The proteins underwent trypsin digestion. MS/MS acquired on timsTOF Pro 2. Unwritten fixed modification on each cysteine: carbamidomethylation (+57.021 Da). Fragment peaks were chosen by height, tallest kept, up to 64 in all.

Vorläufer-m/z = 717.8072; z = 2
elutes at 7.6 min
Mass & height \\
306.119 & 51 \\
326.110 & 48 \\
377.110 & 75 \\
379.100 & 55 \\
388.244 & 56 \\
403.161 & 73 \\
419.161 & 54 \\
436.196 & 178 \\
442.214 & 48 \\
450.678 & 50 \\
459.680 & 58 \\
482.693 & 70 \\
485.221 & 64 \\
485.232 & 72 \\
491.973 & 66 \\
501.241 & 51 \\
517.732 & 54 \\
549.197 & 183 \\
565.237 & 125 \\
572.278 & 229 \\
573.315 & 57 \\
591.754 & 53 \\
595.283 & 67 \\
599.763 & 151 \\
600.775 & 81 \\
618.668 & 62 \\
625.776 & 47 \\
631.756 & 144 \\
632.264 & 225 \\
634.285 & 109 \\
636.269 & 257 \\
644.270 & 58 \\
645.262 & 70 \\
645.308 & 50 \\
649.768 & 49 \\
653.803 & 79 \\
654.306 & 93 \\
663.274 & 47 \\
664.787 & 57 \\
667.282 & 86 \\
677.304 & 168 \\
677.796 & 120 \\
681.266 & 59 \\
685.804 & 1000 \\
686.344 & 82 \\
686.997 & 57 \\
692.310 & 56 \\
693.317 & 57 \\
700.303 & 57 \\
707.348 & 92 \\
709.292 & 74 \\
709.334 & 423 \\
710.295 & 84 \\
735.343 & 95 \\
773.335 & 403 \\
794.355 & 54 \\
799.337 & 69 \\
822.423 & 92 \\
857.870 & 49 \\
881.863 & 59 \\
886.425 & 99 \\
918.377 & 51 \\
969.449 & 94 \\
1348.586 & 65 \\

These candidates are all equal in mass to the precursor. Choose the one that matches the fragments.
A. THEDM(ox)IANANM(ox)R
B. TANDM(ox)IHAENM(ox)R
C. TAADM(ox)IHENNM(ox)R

Chosen: B (TANDM(ox)IHAENM(ox)R). In terms of matched b and y ions, the counts are 3 for A, 9 for B and 3 for C.

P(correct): 0.99
Identified fragments: y(3) 436.196, y(4) 565.237, y(5) 636.269, y(6) 773.335, y(7) 886.425, y(10)^2+ 631.756, y(11)^2+ 667.282, b(5) 549.197, b(7) 799.337, y(4)-CH4SO 501.241, y(5)-CH4SO 572.278, y(6)-CH4SO 709.334, y(7)-CH4SO 822.423, y(8)-CH4SO 969.449, y(10)-CH4SO^2+ 599.763, b(6)-H2O 644.270, b(6)-NH3 645.262, b(7)-CH4SO 735.343, parent-CH4SO^2+ 685.804, parent-NH3^2+ 709.292, internal-NDM(ox) 377.110